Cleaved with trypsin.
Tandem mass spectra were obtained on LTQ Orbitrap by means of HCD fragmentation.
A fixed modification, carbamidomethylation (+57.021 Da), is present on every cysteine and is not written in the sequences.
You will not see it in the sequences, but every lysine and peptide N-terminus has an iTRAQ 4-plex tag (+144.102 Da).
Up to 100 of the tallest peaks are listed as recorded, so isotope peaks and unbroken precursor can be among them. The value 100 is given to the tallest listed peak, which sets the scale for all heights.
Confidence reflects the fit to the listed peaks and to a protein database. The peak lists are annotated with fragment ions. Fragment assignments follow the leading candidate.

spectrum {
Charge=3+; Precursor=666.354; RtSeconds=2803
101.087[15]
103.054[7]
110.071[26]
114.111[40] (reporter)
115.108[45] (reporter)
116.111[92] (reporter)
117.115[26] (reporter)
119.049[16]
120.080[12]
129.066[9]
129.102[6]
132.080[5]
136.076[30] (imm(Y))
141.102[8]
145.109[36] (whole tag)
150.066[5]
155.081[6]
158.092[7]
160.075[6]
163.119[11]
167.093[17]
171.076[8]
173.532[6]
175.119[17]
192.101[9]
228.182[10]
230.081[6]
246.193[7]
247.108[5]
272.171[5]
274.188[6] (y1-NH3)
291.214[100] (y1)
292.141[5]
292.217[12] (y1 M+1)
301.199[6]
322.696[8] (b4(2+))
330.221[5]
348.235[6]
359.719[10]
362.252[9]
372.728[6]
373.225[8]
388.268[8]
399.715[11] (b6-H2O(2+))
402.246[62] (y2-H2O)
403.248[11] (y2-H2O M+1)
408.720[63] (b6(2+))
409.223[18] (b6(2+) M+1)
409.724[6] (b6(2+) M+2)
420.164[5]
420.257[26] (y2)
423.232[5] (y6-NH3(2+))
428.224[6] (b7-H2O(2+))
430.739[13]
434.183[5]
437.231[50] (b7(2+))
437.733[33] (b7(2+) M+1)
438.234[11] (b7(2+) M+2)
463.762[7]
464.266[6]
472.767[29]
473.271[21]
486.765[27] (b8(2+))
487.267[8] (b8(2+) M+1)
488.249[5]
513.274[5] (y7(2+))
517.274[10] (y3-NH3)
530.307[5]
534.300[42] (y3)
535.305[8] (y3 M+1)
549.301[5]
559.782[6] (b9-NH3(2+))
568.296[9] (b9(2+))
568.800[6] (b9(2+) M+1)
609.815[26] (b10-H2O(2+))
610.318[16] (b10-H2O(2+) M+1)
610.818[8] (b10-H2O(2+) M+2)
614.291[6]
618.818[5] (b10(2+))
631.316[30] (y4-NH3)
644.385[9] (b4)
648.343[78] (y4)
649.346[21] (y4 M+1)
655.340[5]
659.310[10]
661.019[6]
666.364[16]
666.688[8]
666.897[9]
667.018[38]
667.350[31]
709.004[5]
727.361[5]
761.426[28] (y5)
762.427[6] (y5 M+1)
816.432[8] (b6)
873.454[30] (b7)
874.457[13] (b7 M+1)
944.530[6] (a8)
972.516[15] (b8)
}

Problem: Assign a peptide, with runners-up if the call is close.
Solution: LRTEGDGVYTLNNEK
Estimated probability: 99%

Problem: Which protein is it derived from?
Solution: Haptoglobin (HP, P00738), residues 117 to 131.

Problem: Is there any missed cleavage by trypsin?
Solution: 1, on the C-terminal side of R2.

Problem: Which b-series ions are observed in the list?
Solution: b4, b6, b7, b8, b9 and b10.

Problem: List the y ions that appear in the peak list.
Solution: y1, y2, y3, y4, y5 and y7.